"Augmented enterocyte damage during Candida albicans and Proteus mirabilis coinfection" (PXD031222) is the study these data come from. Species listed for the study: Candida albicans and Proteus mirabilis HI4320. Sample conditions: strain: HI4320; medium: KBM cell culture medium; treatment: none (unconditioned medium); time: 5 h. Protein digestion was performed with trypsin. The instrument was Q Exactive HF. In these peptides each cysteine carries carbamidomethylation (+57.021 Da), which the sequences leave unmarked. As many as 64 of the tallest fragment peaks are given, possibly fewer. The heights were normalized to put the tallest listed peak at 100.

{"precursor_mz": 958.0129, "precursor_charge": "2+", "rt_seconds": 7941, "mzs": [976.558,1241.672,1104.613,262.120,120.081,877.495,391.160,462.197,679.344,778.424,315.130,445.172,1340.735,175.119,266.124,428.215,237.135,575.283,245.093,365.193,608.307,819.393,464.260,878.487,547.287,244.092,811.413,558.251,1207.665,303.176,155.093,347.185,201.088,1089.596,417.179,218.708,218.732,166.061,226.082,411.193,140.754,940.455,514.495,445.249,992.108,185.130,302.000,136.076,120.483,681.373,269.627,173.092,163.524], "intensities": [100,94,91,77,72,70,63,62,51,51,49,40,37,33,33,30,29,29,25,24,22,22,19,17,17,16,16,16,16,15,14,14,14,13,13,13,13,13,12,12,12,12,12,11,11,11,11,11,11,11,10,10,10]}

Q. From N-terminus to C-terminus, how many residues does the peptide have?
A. It contains 18 residues.

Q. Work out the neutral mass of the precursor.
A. 1914.011 Da, i.e. (m/z − 1.00728) × 2.

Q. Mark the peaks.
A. {"y(1) +R": 175.12, "y(3) +GA": 303.18, "y(5) +AA": 445.25, "y(6) +Y": 608.31, "y(7) +A": 679.34, "y(8) +V": 778.42, "y(9) +V": 877.50, "y(10) +V": 976.56, "y(11) +Q": 1104.61, "y(12) +H": 1241.67, "y(13) +V": 1340.74, "b(2) +FN": 262.12, "b(3) +E": 391.16, "b(4) +A": 462.20, "b(5) +L": 575.28, "b(7) +VH": 811.41, "b(2)-17": 245.09, "b(4)-17": 445.17, "b(5)-17": 558.25, "a(5)": 547.29, "int. EA-28": 173.09, "int. AL": 185.13, "int. EA": 201.09, "int. NE-18": 226.08, "int. VH": 237.14, "int. NE": 244.09, "int. HQ": 266.12, "int. NEA": 315.13, "int. VHQ": 365.19, "int. NEAL": 428.22, "int. VHQV": 464.26, "imm(F)": 120.08, "imm(Y)": 136.08}

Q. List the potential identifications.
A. FNEALVHQVVVAYAAGAR [0.99]

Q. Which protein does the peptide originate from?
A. Large ribosomal subunit protein uL4 (rplD, B4F1I5, Proteus mirabilis), residues 23 to 40.

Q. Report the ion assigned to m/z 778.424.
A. The signal at m/z 778.424 corresponds to y(8), namely the last 8 residues (VAYAAGAR), charge 1+.